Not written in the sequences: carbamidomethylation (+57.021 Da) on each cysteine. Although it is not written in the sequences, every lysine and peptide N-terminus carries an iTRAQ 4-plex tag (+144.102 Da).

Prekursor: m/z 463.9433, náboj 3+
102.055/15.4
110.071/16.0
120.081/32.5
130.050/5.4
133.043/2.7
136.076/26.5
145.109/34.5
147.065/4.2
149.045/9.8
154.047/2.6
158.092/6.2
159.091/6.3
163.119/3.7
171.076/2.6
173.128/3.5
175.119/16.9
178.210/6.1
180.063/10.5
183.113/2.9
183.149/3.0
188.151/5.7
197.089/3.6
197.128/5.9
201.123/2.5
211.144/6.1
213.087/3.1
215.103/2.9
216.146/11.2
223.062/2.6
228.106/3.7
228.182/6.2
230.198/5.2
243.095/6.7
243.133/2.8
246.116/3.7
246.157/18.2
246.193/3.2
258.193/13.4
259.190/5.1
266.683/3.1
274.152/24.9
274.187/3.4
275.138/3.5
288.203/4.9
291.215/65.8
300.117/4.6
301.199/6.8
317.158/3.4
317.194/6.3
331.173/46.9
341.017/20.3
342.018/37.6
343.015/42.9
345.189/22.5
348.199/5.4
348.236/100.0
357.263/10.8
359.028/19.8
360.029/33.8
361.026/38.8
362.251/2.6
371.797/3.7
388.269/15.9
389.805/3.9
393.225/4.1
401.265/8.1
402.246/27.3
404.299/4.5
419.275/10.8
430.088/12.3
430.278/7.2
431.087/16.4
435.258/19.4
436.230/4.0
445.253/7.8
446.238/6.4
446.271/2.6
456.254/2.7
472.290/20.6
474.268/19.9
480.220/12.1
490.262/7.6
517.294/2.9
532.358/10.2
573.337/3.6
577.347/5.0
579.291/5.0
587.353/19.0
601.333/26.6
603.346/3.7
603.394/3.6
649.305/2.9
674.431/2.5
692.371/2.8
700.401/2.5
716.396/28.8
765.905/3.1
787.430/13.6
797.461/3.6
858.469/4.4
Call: ISELEAALQK
Probability: 99%
Modifications: only the fixed ones
Formula: C56[13C]6H108N14[15N]2O19
Theoretical neutral mass: 1388.8119 Da
Error: -2.7 ppm
Share of listed intensity explained: 25%
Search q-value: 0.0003
From protein: Protein Hook homolog 1 (Hook1, Q8BIL5)
Residues: 585-594
Taxon: Mus musculus
Precursor neutral mass: 1388.808 Da
Order not shown by the fragments: S2-E3
Peak annotations:
102.06,imm. E
145.11,cleaved tag
230.20,a1
258.19,b1
266.68,y3 2+
274.19,y1-NH3
291.22,y1
401.27,y2-H2O
402.25,y6 2+
419.28,y2
446.27,a3
456.25,b3-H2O
474.27,b3
532.36,y3
587.35,b4
603.39,y4
674.43,y5
716.40,b5
787.43,b6
858.47,b7

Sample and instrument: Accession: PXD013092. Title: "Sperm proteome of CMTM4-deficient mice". Organism of origin: Mus musculus. Pooled sperm proteins reduced with DTT, alkylated with iodoacetamide, trypsin digested overnight, iTRAQ labelled; analysed on a Q Exactive. Recorded for this sample: material: sperm; itraq mix: Cmtm4 knockout and wild type. Digestion: trypsin. These spectra were measured on Q Exactive.